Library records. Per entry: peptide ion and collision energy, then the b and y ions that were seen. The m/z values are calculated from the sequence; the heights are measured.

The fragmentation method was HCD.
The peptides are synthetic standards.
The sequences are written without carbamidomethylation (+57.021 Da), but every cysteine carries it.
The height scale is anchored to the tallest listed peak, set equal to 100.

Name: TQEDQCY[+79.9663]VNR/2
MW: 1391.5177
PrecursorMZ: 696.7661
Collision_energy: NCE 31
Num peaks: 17
175.119 14 y1+
230.114 100 b2+
289.162 24 y2+
359.156 18 b3+
388.230 22 y3+
396.149 2 y5++
460.178 3 y6++
474.183 8 b4+
517.692 2 y7++
582.213 2 y8++
602.242 3 b5+
631.260 33 y4+
646.242 3 y9++
791.291 57 y5+
919.349 8 y6+
1034.376 73 y7+
1163.419 76 y8+

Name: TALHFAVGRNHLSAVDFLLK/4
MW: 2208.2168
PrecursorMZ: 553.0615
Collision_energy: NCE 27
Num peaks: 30
147.113 29 y1+
173.092 35 b2+
260.197 12 y2+
423.235 10 b4+
439.911 31 b12+++
468.921 38 b13+++
477.269 15 b9++
492.600 15 b14+++
503.303 10 y9++
520.349 8 y4+
534.291 68 b10++
563.966 21 b16+++
596.337 10 y16+++
602.820 100 b11++
635.376 15 y5+
642.023 49 y17+++
659.362 18 b12++
679.718 73 y18+++
688.378 12 b19+++
702.878 21 b13++
703.397 37 y19+++
734.445 19 y6+
738.397 17 b14++
805.482 24 y7+
820.468 9 y15++
845.445 21 b16++
892.514 72 y8+
894.002 15 y16++
918.979 17 b17++
1005.598 8 y9+

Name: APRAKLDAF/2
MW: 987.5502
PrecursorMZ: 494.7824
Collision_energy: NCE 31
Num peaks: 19
166.086 42 y1+
169.097 3 b2+
237.123 31 y2+
262.669 3 b5++
319.211 8 b6++
325.198 6 b3+
352.150 3 y3+
376.724 82 b7++
396.235 4 b4+
410.737 2 y7++
412.243 100 b8++
459.264 14 y8++
524.330 24 b5+
593.329 2 y5+
637.414 37 b6+
664.366 4 y6+
752.441 49 b7+
820.468 2 y7+
823.478 14 b8+

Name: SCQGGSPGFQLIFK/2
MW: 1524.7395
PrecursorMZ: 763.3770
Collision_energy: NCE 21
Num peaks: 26
147.113 6 y1+
248.070 26 b2+
294.181 23 y2+
376.129 15 b3+
407.265 9 y3+
433.150 10 b4+
475.279 3 y8++
490.171 7 b5+
520.349 6 y4+
577.203 35 b6+
639.846 45 y12++
648.408 7 y5+
674.256 1 b7+
719.861 6 y13++
795.476 1 y6+
852.498 4 y7+
878.346 4 b9+
949.551 100 y8+
1006.405 3 b10+
1036.583 12 y9+
1093.604 15 y10+
1119.489 6 b11+
1150.625 43 y11+
1232.573 12 b12+
1278.684 17 y12+
1379.641 4 b13+